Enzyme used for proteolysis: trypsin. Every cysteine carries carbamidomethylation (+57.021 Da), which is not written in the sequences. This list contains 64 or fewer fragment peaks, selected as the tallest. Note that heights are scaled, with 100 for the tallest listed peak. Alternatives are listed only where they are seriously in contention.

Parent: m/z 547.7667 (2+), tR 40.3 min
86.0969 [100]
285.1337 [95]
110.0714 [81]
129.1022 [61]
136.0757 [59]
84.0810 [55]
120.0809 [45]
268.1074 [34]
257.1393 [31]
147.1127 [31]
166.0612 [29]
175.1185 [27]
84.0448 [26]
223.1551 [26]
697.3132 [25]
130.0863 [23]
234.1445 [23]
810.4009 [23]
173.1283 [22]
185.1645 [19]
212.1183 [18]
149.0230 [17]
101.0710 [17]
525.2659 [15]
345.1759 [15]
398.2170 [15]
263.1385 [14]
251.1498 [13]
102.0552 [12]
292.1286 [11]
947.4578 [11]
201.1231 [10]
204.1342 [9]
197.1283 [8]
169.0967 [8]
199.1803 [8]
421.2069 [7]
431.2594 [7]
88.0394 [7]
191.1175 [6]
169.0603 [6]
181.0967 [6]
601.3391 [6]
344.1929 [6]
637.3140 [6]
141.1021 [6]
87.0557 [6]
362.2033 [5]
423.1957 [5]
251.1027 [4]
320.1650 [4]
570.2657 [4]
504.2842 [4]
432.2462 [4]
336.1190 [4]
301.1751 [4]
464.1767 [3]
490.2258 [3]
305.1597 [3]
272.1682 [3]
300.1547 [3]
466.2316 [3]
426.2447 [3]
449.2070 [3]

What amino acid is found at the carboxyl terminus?
Lysine (K).

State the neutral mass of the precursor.
The m/z less the proton mass (1.00728), all multiplied by 2, is 1093.519 Da.

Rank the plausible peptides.
- FHIGDYQSK - 0.99

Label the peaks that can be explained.
84.0448  immonium Q-NH3
84.0810  immonium K-NH3
86.0969  immonium L/I
88.0394  immonium D
101.0710  immonium Q
110.0714  immonium H
120.0809  immonium F
129.1022  y_1-H2O
130.0863  y_1-NH3
136.0757  immonium Y
147.1127  y_1
223.1551  int HI-CO
234.1445  y_2
251.1498  int HI
257.1393  a_2
263.1385  y_4++
285.1337  b_2
292.1286  int YQ
336.1190  int GDY
344.1929  y_3-H2O
345.1759  y_3-NH3
362.2033  y_3
398.2170  b_3
423.1957  int HIGD
464.1767  int GDYQ
525.2659  y_4
570.2657  b_5
697.3132  y_6
810.4009  y_7
947.4578  y_8